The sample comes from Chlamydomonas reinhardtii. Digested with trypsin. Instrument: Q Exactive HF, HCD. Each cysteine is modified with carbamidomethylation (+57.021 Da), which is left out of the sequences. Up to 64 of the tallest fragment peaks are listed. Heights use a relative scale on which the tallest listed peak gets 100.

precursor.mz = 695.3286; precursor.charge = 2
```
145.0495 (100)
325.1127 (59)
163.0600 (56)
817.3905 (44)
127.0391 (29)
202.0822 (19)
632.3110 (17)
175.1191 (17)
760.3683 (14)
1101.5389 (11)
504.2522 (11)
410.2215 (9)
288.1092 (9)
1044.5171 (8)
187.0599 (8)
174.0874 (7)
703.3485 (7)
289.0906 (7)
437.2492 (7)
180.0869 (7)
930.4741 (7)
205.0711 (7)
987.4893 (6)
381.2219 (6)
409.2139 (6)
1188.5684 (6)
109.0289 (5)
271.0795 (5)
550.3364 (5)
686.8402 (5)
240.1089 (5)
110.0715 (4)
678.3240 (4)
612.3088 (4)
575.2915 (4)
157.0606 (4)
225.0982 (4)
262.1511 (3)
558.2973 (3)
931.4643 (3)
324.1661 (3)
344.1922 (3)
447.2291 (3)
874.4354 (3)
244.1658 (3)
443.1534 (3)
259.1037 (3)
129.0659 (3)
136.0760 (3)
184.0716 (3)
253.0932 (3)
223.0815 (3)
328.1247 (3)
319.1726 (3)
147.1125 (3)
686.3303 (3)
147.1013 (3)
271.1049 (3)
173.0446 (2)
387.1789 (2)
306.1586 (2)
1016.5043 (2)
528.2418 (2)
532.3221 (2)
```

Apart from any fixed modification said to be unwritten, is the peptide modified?
No, none to report.

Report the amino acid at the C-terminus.
Arginine (R).

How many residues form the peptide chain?
18 residues in total.

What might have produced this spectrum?
NSSGGGLGGAGAGGAGSR (confidence 99%)

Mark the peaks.
174.0874 a(2), 175.1191 y(1), 184.0716 b(2)-H2O, 202.0822 b(2), 259.1037 int SGGG, 262.1511 y(2), 271.1049 b(3)-H2O, 319.1726 y(3), 328.1247 b(4)-H2O, 443.1534 b(6)-NH3, 447.2291 y(5), 504.2522 y(6), 575.2915 y(7), 632.3110 y(8), 703.3485 y(9), 760.3683 y(10), 817.3905 y(11), 930.4741 y(12), 987.4893 y(13), 1044.5171 y(14), 1101.5389 y(15), 1188.5684 y(16)

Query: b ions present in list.
b2.

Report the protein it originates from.
Uncharacterized protein (CHLRE_12g542700v5, A0A2K3D6S4), residues 486 to 503.